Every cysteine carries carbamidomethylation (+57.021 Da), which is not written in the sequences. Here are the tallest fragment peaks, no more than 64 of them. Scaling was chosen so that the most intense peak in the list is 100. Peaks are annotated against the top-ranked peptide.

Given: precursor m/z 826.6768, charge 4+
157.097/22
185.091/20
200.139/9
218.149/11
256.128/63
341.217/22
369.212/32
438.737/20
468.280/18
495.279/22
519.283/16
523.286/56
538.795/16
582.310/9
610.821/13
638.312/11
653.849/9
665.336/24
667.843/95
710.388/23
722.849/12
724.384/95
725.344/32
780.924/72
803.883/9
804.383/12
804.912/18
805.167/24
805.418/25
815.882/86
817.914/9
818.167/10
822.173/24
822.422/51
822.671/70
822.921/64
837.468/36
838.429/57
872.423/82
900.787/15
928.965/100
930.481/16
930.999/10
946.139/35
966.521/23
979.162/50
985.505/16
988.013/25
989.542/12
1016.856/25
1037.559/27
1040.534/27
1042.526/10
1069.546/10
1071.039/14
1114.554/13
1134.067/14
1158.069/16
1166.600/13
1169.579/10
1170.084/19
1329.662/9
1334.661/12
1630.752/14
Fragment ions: 218.15 -> y2, 523.29 -> y5, 638.31 -> y6, 725.34 -> y7, 838.43 -> y8, 966.52 -> y9, 1037.56 -> y10, 519.28 -> y10^2+, 1166.60 -> y11, 1329.66 -> y12, 665.34 -> y12^2+, 722.85 -> y13^2+, 1630.75 -> y15, 815.88 -> y15^2+, 872.42 -> y16^2+, 928.97 -> y17^2+, 985.51 -> y18^2+, 1042.53 -> y19^2+, 1071.04 -> y20^2+, 1114.55 -> y21^2+, 1158.07 -> y22^2+, 946.14 -> y26^3+, 979.16 -> y27^3+, 1016.86 -> y28^3+, 1040.53 -> y29^3+, 804.91 -> y30^4+, 185.09 -> b2, 256.13 -> b3, 369.21 -> b4, 468.28 -> b5, 438.74 -> b8^2+, 989.54 -> b9, 495.28 -> b9^2+, 538.80 -> b10^2+, 582.31 -> b11^2+, 610.82 -> b12^2+, 667.84 -> b13^2+, 724.38 -> b14^2+, 780.92 -> b15^2+, 837.47 -> b16^2+, 988.01 -> b19^2+, 1069.55 -> b20^2+, 1134.07 -> b21^2+, 1169.58 -> b22^2+, 200.14 -> y2-H2O, 157.10 -> a2, 341.22 -> a4, 822.17 -> parent-H2O^4+, 822.42 -> parent-NH3^4+, 805.17 -> y30^4+ isotope, 805.42 -> y30^4+ 2nd isotope, 822.67 -> parent-NH3^4+ isotope, 822.92 -> parent-NH3^4+ 2nd isotope, 1170.08 -> b22^2+ isotope
First choice: SPAIVHRDISSGNILLGEDYEAKISDFGTAK
Estimated confidence: 99%
Precursor mass error: -0.1 ppm; Share of listed intensity explained: 93%; Bonds covered: 24 of 30

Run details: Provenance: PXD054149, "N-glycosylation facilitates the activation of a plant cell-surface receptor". The analysed material came from Arabidopsis thaliana. Experimental condition: material: seedlings, MIK2-HA gel band; genotype: 35S::MIK2-HA overexpression; time: 2 weeks; medium: 1/2 MS plates; extract: anti-HA immunoprecipitation, in-gel trypsin digest. Proteins were cut into peptides with trypsin. Instrument = Orbitrap Fusion Lumos; fragmentation = HCD.